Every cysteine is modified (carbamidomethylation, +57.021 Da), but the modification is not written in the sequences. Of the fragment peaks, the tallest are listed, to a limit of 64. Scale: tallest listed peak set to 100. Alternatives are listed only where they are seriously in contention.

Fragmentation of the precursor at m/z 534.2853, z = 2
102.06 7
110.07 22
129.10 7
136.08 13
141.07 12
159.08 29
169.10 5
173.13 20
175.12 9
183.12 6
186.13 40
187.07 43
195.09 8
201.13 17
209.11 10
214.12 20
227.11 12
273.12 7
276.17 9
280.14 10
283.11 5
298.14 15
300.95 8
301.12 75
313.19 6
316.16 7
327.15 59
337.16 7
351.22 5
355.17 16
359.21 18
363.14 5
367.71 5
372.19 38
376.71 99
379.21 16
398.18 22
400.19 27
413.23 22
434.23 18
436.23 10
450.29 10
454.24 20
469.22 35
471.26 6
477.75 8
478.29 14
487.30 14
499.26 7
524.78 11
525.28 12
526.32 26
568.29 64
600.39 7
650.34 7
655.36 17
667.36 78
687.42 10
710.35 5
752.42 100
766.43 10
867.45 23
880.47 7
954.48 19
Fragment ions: y1 at 175.12 | y2 at 276.17 | y3 at 413.23 | y4 at 526.32 | y5 at 655.36 | y6 at 752.42 | y6²⁺ at 376.71 | y7 at 867.45 | y7²⁺ at 434.23 | y8 at 954.48 | y8²⁺ at 477.75 | b2 at 201.13 | b3 at 316.16 | y6-H2O²⁺ at 367.71 | b2-H2O at 183.12 | b3-H2O at 298.14 | a2 at 173.13 | precursor-H2O²⁺ at 525.28 | imm. E at 102.06 | imm. H at 110.07
Possible sequences:
* LSDPEIHTR - 0.99
Calculated monoisotopic mass: 1066.5407 Da; Intensity explained: 35%; Bonds covered: 8 of 8; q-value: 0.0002; From protein: DEAD-box ATP-dependent RNA helicase CshB (cshB, A0A1D2K914); Residues: 100-108; Taxon: Brochothrix thermosphacta; Measured neutral mass: 1066.556 Da; Order not shown by the fragments: none

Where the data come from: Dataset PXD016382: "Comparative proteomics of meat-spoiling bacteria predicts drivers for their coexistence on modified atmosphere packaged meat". Experimental condition: material: bacterial cells; medium: meat simulation medium; time: exponential growth phase. Digestion was done with trypsin. Fragmentation: HCD; instrument: Q Exactive HF-X.